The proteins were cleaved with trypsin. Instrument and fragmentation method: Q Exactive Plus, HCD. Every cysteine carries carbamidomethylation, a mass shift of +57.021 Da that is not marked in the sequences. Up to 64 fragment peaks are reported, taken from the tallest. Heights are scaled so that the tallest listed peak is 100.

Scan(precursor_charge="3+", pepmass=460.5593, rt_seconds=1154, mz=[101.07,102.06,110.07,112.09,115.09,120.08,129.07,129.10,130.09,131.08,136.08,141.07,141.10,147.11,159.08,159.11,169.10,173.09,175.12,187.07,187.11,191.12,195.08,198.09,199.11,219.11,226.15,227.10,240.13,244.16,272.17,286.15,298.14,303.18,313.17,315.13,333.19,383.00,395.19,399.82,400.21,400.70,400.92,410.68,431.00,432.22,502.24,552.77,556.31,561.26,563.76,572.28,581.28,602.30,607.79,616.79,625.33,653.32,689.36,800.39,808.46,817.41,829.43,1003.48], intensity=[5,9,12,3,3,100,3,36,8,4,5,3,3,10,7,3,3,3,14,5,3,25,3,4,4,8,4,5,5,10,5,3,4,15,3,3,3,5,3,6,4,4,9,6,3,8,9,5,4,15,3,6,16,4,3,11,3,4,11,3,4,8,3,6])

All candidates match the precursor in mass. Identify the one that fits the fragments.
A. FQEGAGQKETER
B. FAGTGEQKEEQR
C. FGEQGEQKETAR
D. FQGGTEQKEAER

Pick B, FAGTGEQKEEQR.

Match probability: 0.99
Assigned peaks:
101.07,immonium Q
102.06,immonium E
112.09,immonium R-NH3
120.08,immonium F
129.07,int AG
131.08,int GT-CO
141.07,int GT-H2O
159.08,int GT
175.12,y1
187.07,int GE
191.12,a2
219.11,b2
286.15,y2-NH3
303.18,y2
315.13,int GEQ
400.21,y6-H2O(2+)
400.70,y6-NH3(2+)
432.22,y3
502.24,y8(2+)
552.77,y9(2+)
561.26,y4
572.28,y10-H2O(2+)
581.28,y10(2+)
607.79,y11-H2O(2+)
616.79,y11(2+)
689.36,y5
800.39,y6-NH3
817.41,y6
1003.48,y8